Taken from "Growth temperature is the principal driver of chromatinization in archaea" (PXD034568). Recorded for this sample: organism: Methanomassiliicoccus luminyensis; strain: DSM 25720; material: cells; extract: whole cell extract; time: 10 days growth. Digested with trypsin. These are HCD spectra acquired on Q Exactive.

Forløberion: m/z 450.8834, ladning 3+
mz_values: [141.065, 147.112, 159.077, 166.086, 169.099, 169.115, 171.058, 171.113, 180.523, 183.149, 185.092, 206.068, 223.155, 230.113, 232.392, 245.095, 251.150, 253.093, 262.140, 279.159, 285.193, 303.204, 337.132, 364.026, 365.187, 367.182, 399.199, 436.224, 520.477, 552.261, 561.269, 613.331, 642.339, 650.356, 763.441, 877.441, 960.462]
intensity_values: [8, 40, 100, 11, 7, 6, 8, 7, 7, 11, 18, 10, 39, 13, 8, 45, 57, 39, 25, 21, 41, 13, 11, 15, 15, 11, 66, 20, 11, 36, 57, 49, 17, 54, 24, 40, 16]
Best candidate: TGAPM[Oxidation]TYTIHDK [99%]
PTMs: oxidation on M5
Calculated monoisotopic mass: 1349.6286 Da
Precursor mass error: -0.1 ppm
Backbone bonds with an ion: 7 of 11
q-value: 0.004
Order not shown by the fragments: T1-G2, P4-M5, T6-Y7, T8-I9
Peak labels:
159.08  b2+
399.20  y3+
251.15  internal IH
561.27  y9++
613.33  y5+
245.10  internal PM[Oxidation]
877.44  y7+
147.11  y1+
253.09  internal HD
223.16  internal IH-CO
552.26  y9-H2O++
262.14  y2+
230.11  b3+
141.07  b2-H2O+
169.10  internal AP